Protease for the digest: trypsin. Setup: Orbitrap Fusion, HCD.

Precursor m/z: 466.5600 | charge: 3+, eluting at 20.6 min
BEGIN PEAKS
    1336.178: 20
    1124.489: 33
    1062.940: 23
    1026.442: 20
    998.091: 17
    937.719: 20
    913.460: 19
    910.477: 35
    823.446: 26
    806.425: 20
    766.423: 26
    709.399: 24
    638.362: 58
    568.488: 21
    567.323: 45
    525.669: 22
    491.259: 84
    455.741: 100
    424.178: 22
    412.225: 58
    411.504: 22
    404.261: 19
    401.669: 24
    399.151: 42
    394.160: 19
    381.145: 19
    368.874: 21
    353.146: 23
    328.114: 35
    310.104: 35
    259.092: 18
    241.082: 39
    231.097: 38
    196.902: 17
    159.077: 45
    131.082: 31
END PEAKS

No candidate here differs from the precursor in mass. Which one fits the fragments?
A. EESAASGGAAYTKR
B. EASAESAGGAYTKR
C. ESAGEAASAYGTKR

Answer: A
The matched b and y ions number 11 for A, 7 for B and 1 for C.

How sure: 99%
Peak identities: 455.741 -> y9 2+; 491.259 -> y10 2+; 412.225 -> y8 2+; 638.362 -> y5; 159.077 -> SA internal; 567.323 -> y4; 399.151 -> b4-H2O; 241.082 -> b2-H2O; 231.097 -> a2; 328.114 -> b3-H2O; 910.477 -> y9; 131.082 -> SA-CO internal; 823.446 -> y8; 766.423 -> y7; 709.399 -> y6; 404.261 -> y3; 259.092 -> b2